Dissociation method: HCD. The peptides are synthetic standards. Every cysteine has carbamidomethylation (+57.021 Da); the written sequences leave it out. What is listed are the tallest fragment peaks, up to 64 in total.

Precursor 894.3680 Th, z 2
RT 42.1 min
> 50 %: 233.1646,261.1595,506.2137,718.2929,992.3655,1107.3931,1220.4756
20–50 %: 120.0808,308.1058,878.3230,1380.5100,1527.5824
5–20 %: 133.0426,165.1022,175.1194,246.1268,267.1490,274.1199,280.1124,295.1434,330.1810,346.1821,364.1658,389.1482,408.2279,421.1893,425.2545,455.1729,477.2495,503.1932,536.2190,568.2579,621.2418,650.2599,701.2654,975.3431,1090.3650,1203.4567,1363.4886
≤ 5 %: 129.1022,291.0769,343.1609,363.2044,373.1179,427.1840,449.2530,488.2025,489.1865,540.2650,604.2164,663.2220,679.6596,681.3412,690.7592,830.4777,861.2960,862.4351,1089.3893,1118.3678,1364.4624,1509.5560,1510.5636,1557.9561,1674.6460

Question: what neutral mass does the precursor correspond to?
The neutral mass is 1786.721 Da, from (m/z − 1.00728) × 2.

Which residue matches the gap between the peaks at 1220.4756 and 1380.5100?
Between the peaks lies a gap of 160.0344, matching cysteine (C) with carbamidomethylation, for which the residue mass is 160.0306.

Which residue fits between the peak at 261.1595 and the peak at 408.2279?
The spacing of 147.0684 matches phenylalanine (F), whose residue mass is 147.0684.

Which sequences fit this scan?
IFFCIDNCPDCGNR
Match confidence: 0.99
Other contenders: none in contention

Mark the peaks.
120.0808: imm. F | 133.0426: imm. C(cam) | 175.1194: y1 | 233.1646: a2 | 246.1268: int CI-CO | 261.1595: b2 | 267.1490: int FF-CO | 274.1199: int CI | 280.1124: int FC-CO | 295.1434: int FF | 308.1058: int FC | 343.1609: int IDN | 346.1821: y3 | 373.1179: int CPD | 389.1482: int CID | 408.2279: b3 | 421.1893: int FCI | 455.1729: int FFC | 488.2025: y4-H2O | 489.1865: y4-NH3 | 503.1932: int CIDN | 506.2137: y4 | 536.2190: int FCID | 540.2650: a4 | 568.2579: b4 | 604.2164: y5-NH3 | 621.2418: y5 | 681.3412: b5 | 690.7592: y11^2 | 701.2654: y6-NH3 | 718.2929: y6 | 861.2960: y7-NH3 | 878.3230: y7 | 975.3431: y8-NH3 | 992.3655: y8 | 1089.3893: y9-H2O | 1090.3650: y9-NH3 | 1107.3931: y9 | 1203.4567: y10-NH3 | 1220.4756: y10 | 1363.4886: y11-NH3 | 1380.5100: y11 | 1509.5560: y12-H2O | 1510.5636: y12-H2O M+1 | 1527.5824: y12 | 1674.6460: y13